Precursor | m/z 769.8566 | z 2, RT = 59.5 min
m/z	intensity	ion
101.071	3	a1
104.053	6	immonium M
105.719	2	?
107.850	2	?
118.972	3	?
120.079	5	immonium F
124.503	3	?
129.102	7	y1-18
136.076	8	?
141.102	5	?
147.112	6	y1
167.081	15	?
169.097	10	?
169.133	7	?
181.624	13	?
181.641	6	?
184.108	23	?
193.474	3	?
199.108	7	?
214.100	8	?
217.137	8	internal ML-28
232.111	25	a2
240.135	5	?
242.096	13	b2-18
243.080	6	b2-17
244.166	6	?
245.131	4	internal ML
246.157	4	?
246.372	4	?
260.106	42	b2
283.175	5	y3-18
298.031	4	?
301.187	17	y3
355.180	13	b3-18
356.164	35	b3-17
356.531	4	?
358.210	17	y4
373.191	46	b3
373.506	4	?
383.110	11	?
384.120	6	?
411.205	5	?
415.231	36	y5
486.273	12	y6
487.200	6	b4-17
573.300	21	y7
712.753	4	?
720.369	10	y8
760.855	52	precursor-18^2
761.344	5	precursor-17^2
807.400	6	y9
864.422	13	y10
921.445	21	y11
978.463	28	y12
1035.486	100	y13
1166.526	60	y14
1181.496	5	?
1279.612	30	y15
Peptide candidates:
1. QMLMGGGGSFSAGGPGK (confidence 99%)
Error: -2.0 ppm | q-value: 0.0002 | Measured neutral mass: 1537.699 Da | Peptide ends: one end was not made by the enzyme | Residues the ladder does not order: Q1-M2, P15-G16

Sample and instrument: Sample species: Arabidopsis thaliana. Sample details: genotype: DCS2 overexpression (YFP tag); treatment: immunoprecipitation bait DCS2 (YFP tag). For digestion, trypsin was used. Peptides were fragmented with HCD and the spectra were recorded on Orbitrap Fusion.